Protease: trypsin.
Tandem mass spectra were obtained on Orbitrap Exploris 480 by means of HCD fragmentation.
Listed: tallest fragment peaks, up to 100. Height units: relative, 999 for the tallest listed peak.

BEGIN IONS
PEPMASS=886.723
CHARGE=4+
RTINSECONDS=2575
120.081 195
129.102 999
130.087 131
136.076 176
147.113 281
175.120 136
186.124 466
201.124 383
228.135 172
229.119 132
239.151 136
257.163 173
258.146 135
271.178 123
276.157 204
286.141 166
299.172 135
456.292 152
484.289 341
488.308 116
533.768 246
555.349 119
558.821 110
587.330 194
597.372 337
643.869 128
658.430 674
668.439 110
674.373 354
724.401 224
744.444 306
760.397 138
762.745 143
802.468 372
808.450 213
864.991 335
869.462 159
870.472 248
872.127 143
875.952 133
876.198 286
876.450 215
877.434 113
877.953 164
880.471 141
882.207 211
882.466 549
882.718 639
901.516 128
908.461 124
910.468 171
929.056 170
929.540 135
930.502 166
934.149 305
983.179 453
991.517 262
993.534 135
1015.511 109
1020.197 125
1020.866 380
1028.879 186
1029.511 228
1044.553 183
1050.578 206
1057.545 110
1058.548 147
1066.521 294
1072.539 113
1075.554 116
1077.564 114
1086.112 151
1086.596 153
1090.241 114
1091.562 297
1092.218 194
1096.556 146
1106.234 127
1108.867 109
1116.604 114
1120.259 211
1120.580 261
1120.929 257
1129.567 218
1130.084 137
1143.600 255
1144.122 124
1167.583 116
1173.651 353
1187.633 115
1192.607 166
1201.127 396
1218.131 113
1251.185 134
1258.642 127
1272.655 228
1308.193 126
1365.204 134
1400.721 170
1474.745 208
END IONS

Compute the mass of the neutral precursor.
(m/z − 1.00728) × 4 = 3542.863 Da.

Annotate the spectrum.
147.113: y1+
276.157: y2+
488.308: y4+
674.373: y6+
802.468: y7+
558.821: y10++
1173.651: y11+
587.330: y11++
643.869: y12++
808.450: y15++
864.991: y16++
1050.578: y19++
1086.112: y20++
724.401: y20+++
762.745: y21+++
1201.127: y22++
872.127: y24+++
1365.204: y25++
910.468: y25+++
1400.721: y26++
934.149: y26+++
983.179: y27+++
1020.866: y28+++
1058.548: y29+++
1077.564: y30+++
1096.556: y31+++
1120.259: y32+++
186.124: b2+
257.163: b3+
484.289: b6+
597.372: b7+
744.444: b8+
930.502: b10+
1044.553: b11+
1143.600: b12+
1258.642: b13+
908.461: b18++
1029.511: b20++
1129.567: b22++
1090.241: b32+++
129.102: y1-H2O+
130.087: y1-NH3+
258.146: y2-H2O+
1192.607: y22-NH3++
239.151: b3-H2O+
1120.580: b22-H2O++
456.292: a6+
882.207: prec-H2O++++
882.466: prec-NH3++++
201.124: internal SL
228.135: internal GGI
229.119: internal VE
299.172: internal AGGI
120.081: imm. F
882.718: prec-NH3++++ M+1

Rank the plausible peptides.
  GKAGGILFADNVDDANEKIESLIGNTVKGELVEK	confident